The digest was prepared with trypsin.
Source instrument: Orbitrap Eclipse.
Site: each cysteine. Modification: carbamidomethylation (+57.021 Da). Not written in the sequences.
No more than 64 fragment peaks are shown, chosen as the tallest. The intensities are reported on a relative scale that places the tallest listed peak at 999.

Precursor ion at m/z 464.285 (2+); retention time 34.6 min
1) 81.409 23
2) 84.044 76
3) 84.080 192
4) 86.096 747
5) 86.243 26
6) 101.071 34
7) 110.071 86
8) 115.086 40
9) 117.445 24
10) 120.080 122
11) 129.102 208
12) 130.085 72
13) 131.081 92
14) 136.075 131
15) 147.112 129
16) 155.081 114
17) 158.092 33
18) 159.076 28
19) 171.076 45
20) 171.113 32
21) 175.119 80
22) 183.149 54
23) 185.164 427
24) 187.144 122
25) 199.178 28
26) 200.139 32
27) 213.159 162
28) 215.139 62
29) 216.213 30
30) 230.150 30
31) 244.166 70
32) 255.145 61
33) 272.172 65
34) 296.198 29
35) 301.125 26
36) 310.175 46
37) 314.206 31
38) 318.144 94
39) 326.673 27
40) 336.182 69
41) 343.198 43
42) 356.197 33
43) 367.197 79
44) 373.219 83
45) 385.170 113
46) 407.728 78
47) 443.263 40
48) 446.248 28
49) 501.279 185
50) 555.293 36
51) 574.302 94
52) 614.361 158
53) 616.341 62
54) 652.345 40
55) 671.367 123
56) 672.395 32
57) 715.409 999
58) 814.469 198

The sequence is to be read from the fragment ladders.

At charge 2+, a precursor m/z of 464.285 gives a neutral mass of 926.555 Da.

Start at 19.018 (water plus a proton) and follow the y series from the C-terminus:
y1 175.119: +156.101 = R
y2 272.172: +97.053 = P
y3 373.219: +101.047 = T
y4 501.279: +128.060 = Q
y5 614.361: +113.082 = L/I
y6 715.409: +101.048 = T
y7 814.469: +99.060 = V
How far from the last y ion to MH+? 113.09 = L/I

The b ladder begins at 1.007 (a proton) and is read from the N-terminus:
b2 213.159: +212.152 = a gap that may be L/I + V (this step gives no order)
b3 314.206: +101.047 = T

Peptide: IVTLQTPR | calculated mass: 926.555 Da. Telling L from I takes more than these masses.

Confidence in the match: 99%
Peak annotations:
* 84.04 = immonium Q-NH3
* 86.10 = immonium L/I
* 101.07 = immonium Q
* 158.09 = y1-NH3+
* 175.12 = y1+
* 185.16 = a2+
* 187.14 = int(TL-CO)
* 213.16 = b2+
* 215.14 = int(TL)
* 255.15 = y2-NH3+
* 272.17 = y2+
* 296.20 = b3-H2O+
* 314.21 = b3+
* 343.20 = int(TLQ)
* 356.20 = y3-NH3+
* 373.22 = y3+
* 501.28 = y4+
* 614.36 = y5+
* 715.41 = y6+
* 814.47 = y7+